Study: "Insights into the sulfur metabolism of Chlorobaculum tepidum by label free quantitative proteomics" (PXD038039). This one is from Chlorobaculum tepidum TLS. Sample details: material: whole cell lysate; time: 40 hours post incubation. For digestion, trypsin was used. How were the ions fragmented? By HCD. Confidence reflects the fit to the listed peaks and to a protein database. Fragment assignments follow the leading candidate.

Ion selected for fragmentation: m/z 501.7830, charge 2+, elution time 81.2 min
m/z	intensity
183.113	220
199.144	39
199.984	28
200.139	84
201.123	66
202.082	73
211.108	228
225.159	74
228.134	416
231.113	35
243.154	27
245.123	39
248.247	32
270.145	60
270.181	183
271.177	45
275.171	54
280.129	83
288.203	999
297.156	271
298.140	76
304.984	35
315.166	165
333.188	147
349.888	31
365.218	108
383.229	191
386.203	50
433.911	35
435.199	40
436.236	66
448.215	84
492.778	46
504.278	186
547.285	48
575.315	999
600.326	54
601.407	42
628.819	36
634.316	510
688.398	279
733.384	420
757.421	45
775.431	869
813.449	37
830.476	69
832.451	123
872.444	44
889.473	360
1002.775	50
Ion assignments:
288.203 → y2
575.315 → y5
775.431 → y7
228.134 → b2
889.473 → y8
688.398 → y6
297.156 → b3-H2O
211.108 → b2-NH3
183.113 → int. SI-H2O
504.278 → y4
315.166 → b3
200.139 → a2
298.140 → b3-NH3
202.082 → int. NS
201.123 → int. SI
436.236 → y8-H2O^2
386.203 → y3-NH3
492.778 → precursor-H2O^2
271.177 → y2-NH3
757.421 → y7-H2O
872.444 → y8-NH3
Best candidate: LNSIATDLR
Estimated confidence: high, 99%
PTMs: none | Molecular formula: C42H75N13O15 | Calculated monoisotopic mass: 1001.5506 Da | Precursor error: +0.9 ppm | Intensity explained: 67% | Backbone bonds with an ion: 6 of 8 | From protein: Gamma-glutamyl phosphate reductase (proA, Q8KCE9) | Position in protein: 75-83 | Organism: Chlorobaculum tepidum